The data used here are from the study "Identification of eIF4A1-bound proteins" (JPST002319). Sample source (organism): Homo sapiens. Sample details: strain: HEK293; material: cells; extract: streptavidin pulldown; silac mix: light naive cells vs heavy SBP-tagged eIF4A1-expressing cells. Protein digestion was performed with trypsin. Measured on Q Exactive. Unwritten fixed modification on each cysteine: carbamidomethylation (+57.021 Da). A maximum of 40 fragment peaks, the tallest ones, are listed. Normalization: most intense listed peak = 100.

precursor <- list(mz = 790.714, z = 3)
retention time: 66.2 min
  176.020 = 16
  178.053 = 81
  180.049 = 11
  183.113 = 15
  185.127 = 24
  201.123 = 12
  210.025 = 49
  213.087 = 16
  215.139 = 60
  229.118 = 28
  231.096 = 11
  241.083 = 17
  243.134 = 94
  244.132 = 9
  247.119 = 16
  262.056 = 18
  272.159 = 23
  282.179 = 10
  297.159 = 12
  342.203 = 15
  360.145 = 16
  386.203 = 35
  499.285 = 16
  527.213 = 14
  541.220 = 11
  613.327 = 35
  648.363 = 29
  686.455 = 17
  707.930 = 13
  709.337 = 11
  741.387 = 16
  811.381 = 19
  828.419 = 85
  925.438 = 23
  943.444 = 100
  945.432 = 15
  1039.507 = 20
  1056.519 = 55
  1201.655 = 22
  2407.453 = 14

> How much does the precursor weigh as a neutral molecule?
Take the m/z, subtract 1.00728, multiply what remains by 3, and you get 2369.120 Da.

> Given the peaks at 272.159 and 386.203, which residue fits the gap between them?
For a gap of 114.044, the match is asparagine (N), with residue mass 114.043.

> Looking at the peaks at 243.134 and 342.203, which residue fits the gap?
Difference 99.069, in line with valine (V) (residue mass 99.068).

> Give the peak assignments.
y1 at 185.13, int. EV-CO at 201.12, int. TE-H2O at 213.09, a2 at 215.14, int. EV at 229.12, int. TE at 231.10, b2 at 243.13, y2 at 272.16, b3 at 342.20, y3 at 386.20, y4 at 499.29, y5 at 613.33, y6 at 741.39, y7 at 828.42, b9 at 943.44, y9-NH3 at 1039.51, y9 at 1056.52

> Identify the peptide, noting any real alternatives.
IEVEADGQTEEILDSQNLNSR[Label:13C(6)15N(4)]
Probability correct: 0.99

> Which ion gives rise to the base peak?
m/z 943.444: b9, the first 9 residues (IEVEADGQT), charge 1+.